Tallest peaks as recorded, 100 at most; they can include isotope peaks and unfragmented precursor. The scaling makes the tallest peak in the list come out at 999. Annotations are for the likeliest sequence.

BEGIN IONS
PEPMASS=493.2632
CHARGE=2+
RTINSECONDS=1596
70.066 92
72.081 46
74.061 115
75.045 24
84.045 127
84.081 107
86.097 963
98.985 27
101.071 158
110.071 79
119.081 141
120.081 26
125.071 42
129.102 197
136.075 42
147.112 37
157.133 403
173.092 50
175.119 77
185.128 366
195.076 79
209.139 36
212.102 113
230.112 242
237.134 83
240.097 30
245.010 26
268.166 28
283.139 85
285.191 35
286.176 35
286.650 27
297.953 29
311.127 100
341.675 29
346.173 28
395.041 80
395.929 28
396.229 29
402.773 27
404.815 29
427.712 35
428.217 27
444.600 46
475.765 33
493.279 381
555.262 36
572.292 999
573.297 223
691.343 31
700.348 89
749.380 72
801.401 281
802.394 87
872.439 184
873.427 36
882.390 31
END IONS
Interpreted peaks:
y4 572.292
imm(L/I) 86.097
a2 157.133
b2 185.128
y6 801.401
int TQ 230.112
y4 isotope 573.297
y7 872.439
imm(Q) 101.071
imm(Q-NH3) 84.045
imm(T) 74.061
int PN 212.102
imm(P) 70.066
y5 700.348
y1 175.119
int AT 173.092
y4-NH3 555.262
b3 286.176
y7-H2O(2+) 427.712
b4-H2O 396.229
b3-H2O 268.166
y7-H2O(2+) isotope 428.217
y4(2+) 286.650
Top candidate: IATQPNWR
Est. probability: 0.99
Modified residues: none; Elemental formula: C44H68N14O12; Calculated monoisotopic mass: 984.5141 Da; Mass error: -2.3 ppm; Matched intensity: 68%; From protein: Serine/threonine-protein kinase TOR1 (TOR1, P35169); Position in protein: 1720-1727; Organism: Saccharomyces cerevisiae; Stretches of unproven order: P5-W7

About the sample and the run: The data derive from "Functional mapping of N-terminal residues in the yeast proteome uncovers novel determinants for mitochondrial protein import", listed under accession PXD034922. The sample material stems from Saccharomyces cerevisiae. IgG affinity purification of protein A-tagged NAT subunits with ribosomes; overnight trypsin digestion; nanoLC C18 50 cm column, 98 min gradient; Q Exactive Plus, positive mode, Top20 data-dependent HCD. Recorded for this sample: strain: BY4741; material: cells; genotype: NAT3-protein A tagged; treatment: bait Nat3p (NatB); extract: IgG affinity purification of translating ribosomes (sel-TRAP). Digestion was done with trypsin. Fragmented by HCD.